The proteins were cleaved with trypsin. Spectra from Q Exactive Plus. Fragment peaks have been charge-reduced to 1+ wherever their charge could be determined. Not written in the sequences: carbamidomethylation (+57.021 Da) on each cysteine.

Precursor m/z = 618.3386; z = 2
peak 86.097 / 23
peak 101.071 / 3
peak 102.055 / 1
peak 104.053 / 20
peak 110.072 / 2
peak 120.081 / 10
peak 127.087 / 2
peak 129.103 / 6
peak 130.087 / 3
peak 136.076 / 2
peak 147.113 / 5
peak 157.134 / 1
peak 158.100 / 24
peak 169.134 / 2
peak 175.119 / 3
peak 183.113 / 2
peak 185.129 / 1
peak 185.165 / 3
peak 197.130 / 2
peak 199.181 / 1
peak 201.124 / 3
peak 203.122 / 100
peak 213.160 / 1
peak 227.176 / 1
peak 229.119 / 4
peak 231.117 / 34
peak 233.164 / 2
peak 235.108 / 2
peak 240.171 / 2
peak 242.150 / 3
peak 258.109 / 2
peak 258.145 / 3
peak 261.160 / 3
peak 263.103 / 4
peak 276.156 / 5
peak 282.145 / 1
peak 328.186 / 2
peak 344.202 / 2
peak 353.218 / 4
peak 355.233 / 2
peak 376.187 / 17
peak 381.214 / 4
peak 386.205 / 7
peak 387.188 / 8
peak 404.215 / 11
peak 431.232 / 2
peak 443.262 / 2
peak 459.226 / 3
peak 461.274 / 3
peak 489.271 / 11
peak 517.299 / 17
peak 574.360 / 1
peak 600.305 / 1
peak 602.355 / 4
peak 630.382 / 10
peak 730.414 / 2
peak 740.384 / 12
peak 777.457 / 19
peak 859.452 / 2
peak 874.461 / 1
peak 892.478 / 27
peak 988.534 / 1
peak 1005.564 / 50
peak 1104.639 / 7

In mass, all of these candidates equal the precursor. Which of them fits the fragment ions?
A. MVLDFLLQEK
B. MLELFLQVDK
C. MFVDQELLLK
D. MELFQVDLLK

Result: A, MVLDFLLQEK.

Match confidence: 0.99
Peaks accounted for: a2 = 203.122 | y8 = 1005.564 | b2 = 231.117 | y7 = 892.478 | L/I immonium = 86.097 | M immonium = 104.053 | y6 = 777.457 | int(LDF) = 376.187 | y4 = 517.299 | y3 = 404.215 | int(LDFL) = 489.271 | F immonium = 120.081 | y5 = 630.382 | y3-NH3 = 387.188 | y3-H2O = 386.205 | y9 = 1104.639 | y1-H2O = 129.103 | y2 = 276.156 | y1 = 147.113 | int(DF) = 263.103 | int(LD) = 229.119 | y2-H2O = 258.145 | int(LD-CO) = 201.124 | int(LQ) = 242.150 | int(FL) = 261.160 | y1-NH3 = 130.087 | int(VL-CO) = 185.165 | Q immonium = 101.071 | b4 = 459.226 | b3 = 344.202 | int(VLD) = 328.186 | int(QE) = 258.109 | a4 = 431.232 | int(DF-CO) = 235.108 | int(FL-CO) = 233.164 | int(LLQ) = 355.233 | int(VL) = 213.160 | y8-NH3 = 988.534 | E immonium = 102.055 | int(LL-CO) = 199.181 | int(LL) = 227.176 | y7-H2O = 874.461